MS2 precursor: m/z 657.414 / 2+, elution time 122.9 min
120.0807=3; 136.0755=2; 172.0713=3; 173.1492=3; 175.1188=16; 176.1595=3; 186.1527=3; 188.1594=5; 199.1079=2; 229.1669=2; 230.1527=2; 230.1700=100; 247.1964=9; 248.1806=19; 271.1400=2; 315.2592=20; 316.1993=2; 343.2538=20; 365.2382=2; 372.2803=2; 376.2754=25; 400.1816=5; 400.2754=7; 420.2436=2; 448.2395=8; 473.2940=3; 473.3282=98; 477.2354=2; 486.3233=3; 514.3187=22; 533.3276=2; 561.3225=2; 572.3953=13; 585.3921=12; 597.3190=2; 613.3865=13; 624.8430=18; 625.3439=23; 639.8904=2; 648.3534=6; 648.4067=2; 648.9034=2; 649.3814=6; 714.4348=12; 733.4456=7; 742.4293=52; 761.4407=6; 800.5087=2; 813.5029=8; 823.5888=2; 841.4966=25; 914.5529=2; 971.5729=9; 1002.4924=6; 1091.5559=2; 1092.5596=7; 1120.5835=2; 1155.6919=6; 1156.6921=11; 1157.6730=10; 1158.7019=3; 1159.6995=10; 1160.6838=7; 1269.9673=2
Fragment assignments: 376.2754 y1 +K[+229.1629], 473.3282 y2 +P, 572.3953 y3 +V, 800.5087 y5 +VE, 914.5529 y6 +N, 971.5729 y7 +G, 343.2538 b1 +[+229.1629]-I, 400.2754 b2 +G, 514.3187 b3 +N, 613.3865 b4 +V, 742.4293 b5 +E, 841.4966 b6 +V, 315.2592 a1, 372.2803 a2, 486.3233 a3, 585.3921 a4, 714.4348 a5, 813.5029 a6, 648.4067 p-H2O^2, 648.9034 p-NH3^2, 172.0713 int GN, 271.1400 int GNV, 400.1816 int GNVE, 230.1700 cleaved tag
Assignment: [+229.1629]-IGNVEVPK[+229.1629]
Estimated probability: 99%
Mods: a TMT 6/10/11-plex tag on the N-terminus and a TMT 6/10/11-plex tag on K8
Formula: C54[13C]8H106N12[15N]2O16
Calculated monoisotopic mass: 1312.8120 Da
Matched intensity: 67%
Cleavages seen: 7 of 7
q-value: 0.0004
Organism: Homo sapiens
Precursor neutral mass: 1312.813 Da

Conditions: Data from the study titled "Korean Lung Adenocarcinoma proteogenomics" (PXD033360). Sampled organism(s): Homo sapiens. Recorded for this sample: material: lung tissue; clinical group: never-smoker lung adenocarcinoma without EGFR or ALK alteration; extract: tryptic peptides, high-pH reversed-phase fraction, global proteome; fraction: 6. Enzyme used for proteolysis: trypsin. MS/MS on Q Exactive, fragmentation by HCD.